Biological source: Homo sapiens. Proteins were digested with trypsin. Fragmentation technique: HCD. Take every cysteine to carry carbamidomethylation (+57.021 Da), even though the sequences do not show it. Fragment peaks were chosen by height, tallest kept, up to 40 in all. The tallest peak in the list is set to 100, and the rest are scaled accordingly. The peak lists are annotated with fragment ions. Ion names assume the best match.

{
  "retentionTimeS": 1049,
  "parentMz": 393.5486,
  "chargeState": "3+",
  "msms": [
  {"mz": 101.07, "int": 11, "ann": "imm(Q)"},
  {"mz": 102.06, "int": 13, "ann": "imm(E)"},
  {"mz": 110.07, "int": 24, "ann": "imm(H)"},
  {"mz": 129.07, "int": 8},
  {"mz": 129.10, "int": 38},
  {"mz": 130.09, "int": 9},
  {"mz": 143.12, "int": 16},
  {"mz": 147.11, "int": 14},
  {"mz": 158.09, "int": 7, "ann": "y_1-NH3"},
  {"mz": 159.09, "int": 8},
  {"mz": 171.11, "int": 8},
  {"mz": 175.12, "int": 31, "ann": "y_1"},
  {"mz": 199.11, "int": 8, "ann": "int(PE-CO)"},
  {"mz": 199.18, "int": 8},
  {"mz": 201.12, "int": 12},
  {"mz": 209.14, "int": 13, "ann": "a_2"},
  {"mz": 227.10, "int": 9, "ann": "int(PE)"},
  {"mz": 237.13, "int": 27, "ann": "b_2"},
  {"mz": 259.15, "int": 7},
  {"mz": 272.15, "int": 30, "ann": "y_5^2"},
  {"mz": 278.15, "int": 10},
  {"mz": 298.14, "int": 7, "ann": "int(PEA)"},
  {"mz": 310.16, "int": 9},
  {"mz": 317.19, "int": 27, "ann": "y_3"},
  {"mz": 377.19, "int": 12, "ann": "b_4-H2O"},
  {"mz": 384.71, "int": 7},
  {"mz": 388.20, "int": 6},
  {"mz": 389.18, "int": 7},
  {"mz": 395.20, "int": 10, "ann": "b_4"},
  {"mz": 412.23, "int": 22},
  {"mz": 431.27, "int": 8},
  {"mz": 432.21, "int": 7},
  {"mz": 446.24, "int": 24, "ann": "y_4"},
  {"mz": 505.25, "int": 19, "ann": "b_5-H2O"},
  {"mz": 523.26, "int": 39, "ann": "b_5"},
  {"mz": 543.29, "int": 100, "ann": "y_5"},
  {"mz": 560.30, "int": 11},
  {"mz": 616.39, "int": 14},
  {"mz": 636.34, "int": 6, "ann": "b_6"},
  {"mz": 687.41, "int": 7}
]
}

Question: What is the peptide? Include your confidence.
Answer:
- HVGTQLPEAAR | 0.99

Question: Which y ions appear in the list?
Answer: y1, y3, y4 and y5.

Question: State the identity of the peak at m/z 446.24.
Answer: Ion y_4 is the peak at m/z 446.24: the last 4 residues (EAAR), charge 1+.